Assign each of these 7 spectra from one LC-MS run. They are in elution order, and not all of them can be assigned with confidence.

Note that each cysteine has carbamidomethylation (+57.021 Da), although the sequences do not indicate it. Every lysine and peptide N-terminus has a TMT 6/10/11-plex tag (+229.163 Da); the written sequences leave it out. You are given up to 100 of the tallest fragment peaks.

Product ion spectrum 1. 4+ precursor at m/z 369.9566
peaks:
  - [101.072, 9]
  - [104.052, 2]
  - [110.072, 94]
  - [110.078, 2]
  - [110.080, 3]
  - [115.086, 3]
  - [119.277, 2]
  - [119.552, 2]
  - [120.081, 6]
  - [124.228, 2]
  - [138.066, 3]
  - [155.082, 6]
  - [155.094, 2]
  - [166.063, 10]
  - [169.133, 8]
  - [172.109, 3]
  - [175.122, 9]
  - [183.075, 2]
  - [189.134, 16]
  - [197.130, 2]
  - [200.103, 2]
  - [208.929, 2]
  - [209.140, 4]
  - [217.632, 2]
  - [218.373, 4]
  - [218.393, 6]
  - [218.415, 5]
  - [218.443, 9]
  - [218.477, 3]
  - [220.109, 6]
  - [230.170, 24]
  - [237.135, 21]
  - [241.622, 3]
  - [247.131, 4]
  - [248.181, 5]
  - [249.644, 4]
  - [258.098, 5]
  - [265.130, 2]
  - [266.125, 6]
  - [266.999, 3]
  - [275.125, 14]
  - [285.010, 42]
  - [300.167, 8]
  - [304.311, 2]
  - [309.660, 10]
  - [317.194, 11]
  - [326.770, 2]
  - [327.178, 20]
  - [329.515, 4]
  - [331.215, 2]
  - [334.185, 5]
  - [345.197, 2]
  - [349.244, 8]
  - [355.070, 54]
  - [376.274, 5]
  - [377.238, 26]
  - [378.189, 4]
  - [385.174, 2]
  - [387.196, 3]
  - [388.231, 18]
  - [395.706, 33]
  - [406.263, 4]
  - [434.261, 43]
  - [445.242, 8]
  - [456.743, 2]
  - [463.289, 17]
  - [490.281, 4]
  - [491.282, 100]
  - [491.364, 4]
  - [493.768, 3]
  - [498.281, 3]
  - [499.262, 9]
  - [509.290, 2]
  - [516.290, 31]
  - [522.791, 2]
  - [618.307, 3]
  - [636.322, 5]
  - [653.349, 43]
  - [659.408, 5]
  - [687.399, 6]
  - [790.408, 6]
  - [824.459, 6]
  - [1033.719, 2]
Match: FGGPVHHQAQR(+14.02)
How sure: very likely
Fragment matches: Imm-Q 101.07; Imm-H 110.07; Imm-F 120.08; internal-GP 155.08; internal-PV-CO 169.13; y1-NH3+ 172.11; y1+ 189.13; internal-PV 197.13; internal-QA 200.10; internal-VH-CO 209.14; intact tag 230.17; internal-VH 237.14; internal-HH-CO 247.13; internal-HQ 266.13; internal-HH 275.13; y2-NH3+ 300.17; y2+ 317.19; y5++ 327.18; y8+++ 329.52; internal-PVH 334.19; a1+ 349.24; b1+ 377.24; y6-NH3++ 387.20; y3+ 388.23; y6++ 395.71; a2+ 406.26; b2+ 434.26; y7++ 445.24; a3+ 463.29; b3+ 491.28; y8++ 493.77; y4-H2O+ 498.28; y4-NH3+ 499.26; y4+ 516.29; y5-NH3+ 636.32; y5+ 653.35; a5+ 659.41; b5+ 687.40; y6+ 790.41; b6+ 824.46

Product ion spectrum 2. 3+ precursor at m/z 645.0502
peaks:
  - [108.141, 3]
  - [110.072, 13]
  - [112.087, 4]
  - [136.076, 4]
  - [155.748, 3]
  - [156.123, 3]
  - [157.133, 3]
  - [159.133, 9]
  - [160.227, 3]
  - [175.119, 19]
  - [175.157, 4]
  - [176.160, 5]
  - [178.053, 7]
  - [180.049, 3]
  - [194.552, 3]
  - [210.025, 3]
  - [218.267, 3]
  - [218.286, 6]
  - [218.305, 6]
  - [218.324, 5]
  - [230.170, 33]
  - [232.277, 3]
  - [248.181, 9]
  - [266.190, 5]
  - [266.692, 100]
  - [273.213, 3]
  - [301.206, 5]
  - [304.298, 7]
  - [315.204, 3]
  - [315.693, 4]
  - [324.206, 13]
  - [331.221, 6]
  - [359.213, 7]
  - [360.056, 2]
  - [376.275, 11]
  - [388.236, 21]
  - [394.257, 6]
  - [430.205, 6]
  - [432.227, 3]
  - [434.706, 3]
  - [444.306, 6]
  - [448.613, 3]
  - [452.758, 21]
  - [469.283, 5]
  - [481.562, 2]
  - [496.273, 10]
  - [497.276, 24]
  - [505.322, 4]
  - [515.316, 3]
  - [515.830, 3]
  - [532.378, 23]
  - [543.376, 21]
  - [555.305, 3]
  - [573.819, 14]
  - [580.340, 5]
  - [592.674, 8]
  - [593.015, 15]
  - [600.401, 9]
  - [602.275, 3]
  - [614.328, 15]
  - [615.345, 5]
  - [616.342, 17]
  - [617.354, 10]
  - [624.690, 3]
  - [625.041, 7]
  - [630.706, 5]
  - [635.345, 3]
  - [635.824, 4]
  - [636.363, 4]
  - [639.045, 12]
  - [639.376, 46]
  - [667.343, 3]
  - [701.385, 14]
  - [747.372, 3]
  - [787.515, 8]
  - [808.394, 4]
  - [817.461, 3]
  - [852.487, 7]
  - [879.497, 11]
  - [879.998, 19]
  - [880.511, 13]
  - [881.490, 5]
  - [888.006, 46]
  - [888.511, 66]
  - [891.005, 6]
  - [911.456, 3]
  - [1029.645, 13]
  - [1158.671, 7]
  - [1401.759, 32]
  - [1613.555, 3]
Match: AKEIEEQN(+0.98)KR
How sure: near certain
Fragment matches: Imm-R-NH3 112.09; y1+ 175.12; intact tag 230.17; y2++ 266.69; a1+ 273.21; b1+ 301.21; y3-NH3++ 315.69; y3++ 324.21; y4++ 388.24; b3++ 394.26; y5++ 452.76; b5++ 515.32; y2+ 532.38; y7++ 573.82; precursor-H2O+++ 639.05; precursor-NH3+++ 639.38; b8++ 701.39; b3+ 787.52; b9++ 880.00; b5+ 1029.65; b6+ 1158.67; b8+ 1401.76

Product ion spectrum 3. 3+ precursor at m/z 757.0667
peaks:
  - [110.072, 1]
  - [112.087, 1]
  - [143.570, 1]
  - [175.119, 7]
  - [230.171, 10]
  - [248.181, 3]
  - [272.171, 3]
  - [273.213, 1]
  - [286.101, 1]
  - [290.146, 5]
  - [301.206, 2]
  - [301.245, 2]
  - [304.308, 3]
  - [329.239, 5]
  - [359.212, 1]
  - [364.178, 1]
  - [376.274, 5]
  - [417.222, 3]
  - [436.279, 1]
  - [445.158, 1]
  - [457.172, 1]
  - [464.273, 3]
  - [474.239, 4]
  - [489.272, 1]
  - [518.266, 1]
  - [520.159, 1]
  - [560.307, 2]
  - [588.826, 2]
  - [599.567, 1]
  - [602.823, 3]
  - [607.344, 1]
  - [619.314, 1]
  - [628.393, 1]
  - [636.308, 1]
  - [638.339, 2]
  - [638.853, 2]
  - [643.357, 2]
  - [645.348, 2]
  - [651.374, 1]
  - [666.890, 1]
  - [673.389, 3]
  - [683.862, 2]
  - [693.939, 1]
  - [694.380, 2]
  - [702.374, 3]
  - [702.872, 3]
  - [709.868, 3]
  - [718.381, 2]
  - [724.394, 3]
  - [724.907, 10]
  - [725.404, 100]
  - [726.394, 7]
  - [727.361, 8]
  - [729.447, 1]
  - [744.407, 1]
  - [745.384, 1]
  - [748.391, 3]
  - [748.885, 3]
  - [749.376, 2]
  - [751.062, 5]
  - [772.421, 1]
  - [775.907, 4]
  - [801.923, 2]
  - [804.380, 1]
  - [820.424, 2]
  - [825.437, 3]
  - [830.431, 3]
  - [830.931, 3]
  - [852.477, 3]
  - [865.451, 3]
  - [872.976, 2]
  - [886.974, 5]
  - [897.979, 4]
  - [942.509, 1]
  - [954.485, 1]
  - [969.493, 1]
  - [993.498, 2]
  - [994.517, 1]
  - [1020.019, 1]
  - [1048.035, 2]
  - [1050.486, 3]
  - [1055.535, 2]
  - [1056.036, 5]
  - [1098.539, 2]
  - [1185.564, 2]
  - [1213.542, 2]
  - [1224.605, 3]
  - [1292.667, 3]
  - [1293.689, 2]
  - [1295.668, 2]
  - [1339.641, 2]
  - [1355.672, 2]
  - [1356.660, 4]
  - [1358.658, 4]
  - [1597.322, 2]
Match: EDVKNCAQFVTGSQAR with an M+1 precursor
How sure: very likely
Fragment matches: Imm-R-NH3 112.09; y1+ 175.12; intact tag 230.17; b1+ 359.21; b2+ 474.24; y5+ 518.27; b6++ 602.82; y6+ 619.31; b7++ 638.34; b8++ 702.37; b8++ iso1 702.87; y7+ 718.38; precursor-NH3+++ 751.06; b9++ 775.91; b10++ 825.44; y8+ 865.45; y14++ 897.98; y9+ 993.50

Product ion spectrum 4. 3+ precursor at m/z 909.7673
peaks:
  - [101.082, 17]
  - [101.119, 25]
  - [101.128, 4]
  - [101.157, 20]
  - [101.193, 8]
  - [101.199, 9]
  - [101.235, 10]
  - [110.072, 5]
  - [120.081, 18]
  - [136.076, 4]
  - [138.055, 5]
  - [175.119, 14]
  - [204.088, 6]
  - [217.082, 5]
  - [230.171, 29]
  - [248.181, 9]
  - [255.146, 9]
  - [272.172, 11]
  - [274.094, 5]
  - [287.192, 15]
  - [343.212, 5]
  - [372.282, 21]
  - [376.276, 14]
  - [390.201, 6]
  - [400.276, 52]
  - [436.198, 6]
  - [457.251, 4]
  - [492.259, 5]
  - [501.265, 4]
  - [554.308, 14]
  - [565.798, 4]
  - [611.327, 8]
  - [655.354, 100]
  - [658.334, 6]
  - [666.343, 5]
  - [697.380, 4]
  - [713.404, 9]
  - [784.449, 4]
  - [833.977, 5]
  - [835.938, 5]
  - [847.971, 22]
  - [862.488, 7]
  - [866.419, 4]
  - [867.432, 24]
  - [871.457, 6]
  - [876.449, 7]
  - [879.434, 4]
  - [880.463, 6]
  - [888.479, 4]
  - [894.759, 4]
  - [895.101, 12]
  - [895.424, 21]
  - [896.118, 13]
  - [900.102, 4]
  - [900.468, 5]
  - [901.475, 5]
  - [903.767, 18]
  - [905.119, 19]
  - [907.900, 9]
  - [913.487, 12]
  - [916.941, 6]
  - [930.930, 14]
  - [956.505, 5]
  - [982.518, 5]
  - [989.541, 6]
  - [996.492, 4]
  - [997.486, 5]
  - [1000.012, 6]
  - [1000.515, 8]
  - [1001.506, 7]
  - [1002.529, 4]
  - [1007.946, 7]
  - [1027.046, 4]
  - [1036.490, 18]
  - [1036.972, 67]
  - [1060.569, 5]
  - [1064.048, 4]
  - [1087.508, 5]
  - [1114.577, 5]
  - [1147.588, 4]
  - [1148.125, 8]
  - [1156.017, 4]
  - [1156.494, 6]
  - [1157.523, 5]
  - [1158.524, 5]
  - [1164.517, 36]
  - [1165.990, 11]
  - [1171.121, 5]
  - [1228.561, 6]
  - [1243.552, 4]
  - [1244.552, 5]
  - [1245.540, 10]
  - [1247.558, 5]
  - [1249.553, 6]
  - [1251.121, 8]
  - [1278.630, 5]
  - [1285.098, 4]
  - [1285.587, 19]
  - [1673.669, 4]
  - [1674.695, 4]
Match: no reliable match

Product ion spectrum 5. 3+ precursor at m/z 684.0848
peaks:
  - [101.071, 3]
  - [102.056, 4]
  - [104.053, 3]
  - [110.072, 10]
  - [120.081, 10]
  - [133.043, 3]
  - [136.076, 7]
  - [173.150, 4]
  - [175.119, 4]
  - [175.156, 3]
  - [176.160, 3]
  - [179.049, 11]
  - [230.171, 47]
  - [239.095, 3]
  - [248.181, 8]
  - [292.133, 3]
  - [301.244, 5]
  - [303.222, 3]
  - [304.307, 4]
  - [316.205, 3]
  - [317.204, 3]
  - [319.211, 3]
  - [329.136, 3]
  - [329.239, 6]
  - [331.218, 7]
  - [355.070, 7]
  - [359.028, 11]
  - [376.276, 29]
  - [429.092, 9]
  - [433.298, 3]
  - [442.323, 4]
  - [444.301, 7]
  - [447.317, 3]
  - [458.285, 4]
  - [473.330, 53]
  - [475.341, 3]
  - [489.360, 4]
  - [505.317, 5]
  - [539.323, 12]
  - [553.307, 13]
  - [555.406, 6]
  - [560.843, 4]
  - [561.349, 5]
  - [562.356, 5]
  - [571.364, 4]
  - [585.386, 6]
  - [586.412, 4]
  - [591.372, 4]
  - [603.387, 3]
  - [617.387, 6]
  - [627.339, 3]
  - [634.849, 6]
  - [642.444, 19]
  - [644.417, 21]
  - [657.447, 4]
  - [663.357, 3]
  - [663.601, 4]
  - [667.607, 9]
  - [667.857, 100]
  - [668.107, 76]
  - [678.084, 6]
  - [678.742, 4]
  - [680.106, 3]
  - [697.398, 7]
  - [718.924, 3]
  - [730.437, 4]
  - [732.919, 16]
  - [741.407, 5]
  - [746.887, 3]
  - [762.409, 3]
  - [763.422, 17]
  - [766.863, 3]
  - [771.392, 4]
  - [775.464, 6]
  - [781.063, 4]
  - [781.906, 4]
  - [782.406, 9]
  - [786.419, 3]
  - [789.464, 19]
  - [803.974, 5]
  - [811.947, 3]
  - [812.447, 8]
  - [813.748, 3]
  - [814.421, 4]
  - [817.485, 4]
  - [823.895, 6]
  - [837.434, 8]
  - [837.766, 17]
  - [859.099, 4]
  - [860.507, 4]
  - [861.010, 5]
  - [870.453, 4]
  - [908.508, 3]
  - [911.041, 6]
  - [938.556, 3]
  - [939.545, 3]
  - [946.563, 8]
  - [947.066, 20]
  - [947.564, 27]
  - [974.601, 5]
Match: TLFGDKLCAIPK
How sure: near certain
Fragment matches: Imm-F 120.08; Imm-C(cam) 133.04; intact tag 230.17; a1+ 303.22; b1+ 331.22; y1+ 376.28; b2+ 444.30; y2+ 473.33; b6++ 560.84; b6++ iso1 561.35; y3+ 586.41; b3+ 591.37; b7++ 617.39; y7++ 644.42; y4+ 657.45; precursor-H2O+++ 678.08; b8++ 697.40; y9++ 730.44; b9++ 732.92; b5+ 763.42; b10++ 789.46; y10++ 803.97; y5+ 817.49; y11++ 860.51; y11++ iso1 861.01

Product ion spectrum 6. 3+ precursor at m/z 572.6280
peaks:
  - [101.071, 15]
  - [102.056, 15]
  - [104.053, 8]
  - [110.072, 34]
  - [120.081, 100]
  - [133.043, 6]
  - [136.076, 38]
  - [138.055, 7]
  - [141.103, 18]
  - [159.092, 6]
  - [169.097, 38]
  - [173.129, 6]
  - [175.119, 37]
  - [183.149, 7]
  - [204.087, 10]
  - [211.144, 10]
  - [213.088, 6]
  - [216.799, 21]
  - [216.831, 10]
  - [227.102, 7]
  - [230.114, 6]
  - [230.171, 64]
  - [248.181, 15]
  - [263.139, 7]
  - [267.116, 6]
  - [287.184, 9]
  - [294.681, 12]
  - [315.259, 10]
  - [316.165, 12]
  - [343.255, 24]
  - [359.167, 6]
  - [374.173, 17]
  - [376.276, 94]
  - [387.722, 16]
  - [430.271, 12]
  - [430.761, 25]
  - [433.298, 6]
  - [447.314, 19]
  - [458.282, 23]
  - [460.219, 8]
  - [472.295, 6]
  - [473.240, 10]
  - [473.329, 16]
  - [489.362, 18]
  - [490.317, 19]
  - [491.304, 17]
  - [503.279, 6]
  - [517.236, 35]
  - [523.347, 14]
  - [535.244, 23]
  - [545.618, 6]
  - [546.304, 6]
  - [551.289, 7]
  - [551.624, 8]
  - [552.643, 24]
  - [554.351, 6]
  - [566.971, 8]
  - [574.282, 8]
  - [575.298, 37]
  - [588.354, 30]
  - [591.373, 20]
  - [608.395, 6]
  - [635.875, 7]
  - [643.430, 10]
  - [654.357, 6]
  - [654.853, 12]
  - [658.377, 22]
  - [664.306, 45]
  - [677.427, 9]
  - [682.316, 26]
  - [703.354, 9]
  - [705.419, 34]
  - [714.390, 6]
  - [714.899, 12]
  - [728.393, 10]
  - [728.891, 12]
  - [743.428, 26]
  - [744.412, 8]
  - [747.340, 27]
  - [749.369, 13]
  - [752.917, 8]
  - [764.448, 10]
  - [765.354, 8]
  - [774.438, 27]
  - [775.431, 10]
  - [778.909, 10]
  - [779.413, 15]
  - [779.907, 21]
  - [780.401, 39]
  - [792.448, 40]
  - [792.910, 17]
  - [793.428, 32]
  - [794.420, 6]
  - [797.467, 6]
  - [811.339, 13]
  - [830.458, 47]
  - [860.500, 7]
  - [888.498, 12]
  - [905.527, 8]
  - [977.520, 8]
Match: IFTNSLM(+15.99)FGTS(-18.01)DR
How sure: toss-up
Other contenders: IFTNSLM(+15.99)FGTSD(-18.01)R, long shot; IFTNSLM(+15.99)FGT(-18.01)SDR, long shot
The peaks do not settle the modification site.
Fragment matches, assuming the first: Imm-M 104.05; Imm-F 120.08; y1+ 175.12; intact tag 230.17; a1+ 315.26; b1+ 343.26; y3+ 359.17; y4+ 460.22; b2+ 490.32; y5+ 517.24; b3+ 591.37; y6+ 664.31; b4+ 705.42; y7-CH4SO+ 747.34; a5+ 764.45; b5-H2O+ 774.44; b5-NH3+ 775.43; b5+ 792.45; y7+ 811.34; b6-NH3+ 888.50; b6+ 905.53

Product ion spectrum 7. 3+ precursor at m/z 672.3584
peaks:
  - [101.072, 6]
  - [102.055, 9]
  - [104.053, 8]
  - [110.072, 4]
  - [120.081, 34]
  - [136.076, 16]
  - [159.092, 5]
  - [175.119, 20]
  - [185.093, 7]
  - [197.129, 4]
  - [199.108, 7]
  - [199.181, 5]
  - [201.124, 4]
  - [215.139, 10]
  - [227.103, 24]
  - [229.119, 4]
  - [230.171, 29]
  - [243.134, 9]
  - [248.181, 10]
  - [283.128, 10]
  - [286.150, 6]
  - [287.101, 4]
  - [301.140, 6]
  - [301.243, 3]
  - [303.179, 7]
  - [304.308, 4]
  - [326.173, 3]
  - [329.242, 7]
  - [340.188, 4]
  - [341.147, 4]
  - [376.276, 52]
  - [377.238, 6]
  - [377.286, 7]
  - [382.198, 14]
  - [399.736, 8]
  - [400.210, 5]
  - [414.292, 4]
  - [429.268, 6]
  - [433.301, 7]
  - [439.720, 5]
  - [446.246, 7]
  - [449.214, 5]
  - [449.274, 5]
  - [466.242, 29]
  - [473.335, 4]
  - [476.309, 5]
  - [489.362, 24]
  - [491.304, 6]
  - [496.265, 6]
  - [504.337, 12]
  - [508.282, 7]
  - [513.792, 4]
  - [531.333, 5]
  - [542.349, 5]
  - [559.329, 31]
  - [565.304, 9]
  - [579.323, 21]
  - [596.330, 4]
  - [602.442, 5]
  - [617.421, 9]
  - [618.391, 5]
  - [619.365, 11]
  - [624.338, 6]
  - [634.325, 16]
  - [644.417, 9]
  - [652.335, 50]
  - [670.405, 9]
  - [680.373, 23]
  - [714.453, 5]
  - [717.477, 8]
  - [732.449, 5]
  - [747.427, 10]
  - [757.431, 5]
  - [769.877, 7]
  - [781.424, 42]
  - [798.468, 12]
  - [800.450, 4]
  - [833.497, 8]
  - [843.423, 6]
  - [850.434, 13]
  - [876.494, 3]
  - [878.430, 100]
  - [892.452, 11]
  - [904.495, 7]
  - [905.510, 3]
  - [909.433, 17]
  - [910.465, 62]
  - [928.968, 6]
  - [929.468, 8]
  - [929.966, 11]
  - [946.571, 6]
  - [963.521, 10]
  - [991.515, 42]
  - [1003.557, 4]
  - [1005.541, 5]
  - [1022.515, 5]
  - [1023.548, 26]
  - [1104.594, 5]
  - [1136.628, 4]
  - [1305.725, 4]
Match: FMGSPEIIETTLYQR with an M+1 precursor
How sure: near certain
Fragment matches: Imm-Q 101.07; Imm-E 102.06; Imm-M 104.05; Imm-F 120.08; Imm-Y 136.08; y1+ 175.12; internal-SP 185.09; internal-TL-H2O 197.13; internal-PE-CO 199.11; internal-TL 215.14; internal-PE 227.10; intact tag 230.17; internal-EI 243.13; y2-NH3+ 286.15; y2+ 303.18; internal-PEI 340.19; b1+ 377.24; y3-NH3+ 449.21; y3+ 466.24; b2+ 508.28; b3+ 565.30; y4+ 579.32; y10-H2O++ 624.34; b4-H2O+ 634.33; b4+ 652.34; y5+ 680.37; y6+ 781.42; a6+ 850.43; b6+ 878.43; y7-H2O+ 892.45; y7+ 910.47; a7+ 963.52; b7+ 991.52; y8-H2O+ 1005.54; y8+ 1023.55; b8+ 1104.59; y9+ 1136.63

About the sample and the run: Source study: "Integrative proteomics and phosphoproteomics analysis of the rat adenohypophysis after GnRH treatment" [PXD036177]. Taxon: Rattus norvegicus. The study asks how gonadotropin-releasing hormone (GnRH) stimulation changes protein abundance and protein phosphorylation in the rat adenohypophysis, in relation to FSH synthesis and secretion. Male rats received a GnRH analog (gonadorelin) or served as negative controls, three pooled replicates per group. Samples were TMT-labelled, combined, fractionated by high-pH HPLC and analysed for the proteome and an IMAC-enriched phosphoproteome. Sample details: material: adenohypophysis; multiplexed conditions: negative control and GnRH (gonadorelin) treated. The digesting enzyme was trypsin. How were the spectra acquired? On Q Exactive HF, using HCD.